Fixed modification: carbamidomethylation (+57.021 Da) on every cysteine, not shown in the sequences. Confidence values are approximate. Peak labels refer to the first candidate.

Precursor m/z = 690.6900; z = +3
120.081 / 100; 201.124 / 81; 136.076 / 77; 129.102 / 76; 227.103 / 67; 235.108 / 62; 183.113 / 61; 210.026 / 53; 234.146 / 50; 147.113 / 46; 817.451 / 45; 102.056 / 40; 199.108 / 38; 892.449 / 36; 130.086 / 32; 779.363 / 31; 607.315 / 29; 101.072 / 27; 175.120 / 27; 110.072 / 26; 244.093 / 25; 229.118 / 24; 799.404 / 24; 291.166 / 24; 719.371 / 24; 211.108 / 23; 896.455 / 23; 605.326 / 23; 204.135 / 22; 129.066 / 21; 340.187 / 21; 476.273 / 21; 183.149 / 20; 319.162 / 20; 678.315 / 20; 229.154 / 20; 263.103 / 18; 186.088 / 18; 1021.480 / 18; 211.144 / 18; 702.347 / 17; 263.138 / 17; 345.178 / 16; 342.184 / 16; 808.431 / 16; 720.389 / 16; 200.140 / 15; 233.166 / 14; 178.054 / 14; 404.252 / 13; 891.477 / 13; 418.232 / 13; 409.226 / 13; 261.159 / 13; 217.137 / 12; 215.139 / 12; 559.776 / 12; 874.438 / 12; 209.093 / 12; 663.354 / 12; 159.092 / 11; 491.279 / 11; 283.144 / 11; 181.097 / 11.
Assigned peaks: 147.11 (y1 +K), 234.15 (y2 +S), 476.27 (y4 +IE), 607.32 (y5 +M), 720.39 (y6 +L), 817.45 (y7 +P), 409.23 (y7^2+), 808.43 (y14^2+), 229.12 (b2 +EV), 892.45 (b8), 129.10 (y1-H2O), 130.09 (y1-NH3), 345.18 (y3-H2O), 211.11 (b2-H2O), 874.44 (b8-H2O), 102.06 (a1), 201.12 (a2), 342.18 (int. PLM), 702.35 (int. PKDVFD), 120.08 (imm(F))
Peptide: EVEPPPKDVFDPLMIESK
Posterior probability: 99%
Also possible: none in contention
Modifications: none
Molecular formula: C94H148N20O30S
Calculated mass: 2069.0391 Da
Error: +4.4 ppm
Intensity explained: 41%
Protein: Armadillo repeat-containing protein 3 (ARMC3, Q5W041)
Residues: 8-25
Species: Homo sapiens
Measured neutral mass: 2069.048 Da
Likely co-fragmented peptide: DFPELTMEVDGK/2 at m/z 690.82, with 204.14 (y2), 263.10 (b2), 319.16 (y3), 418.23 (y4), 678.32 (y6), 779.36 (y7)

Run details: In terms of species, the sample is from Homo sapiens. Sample conditions: material: ejaculated spermatozoa. Protease for the digest: trypsin. Fragmented by HCD.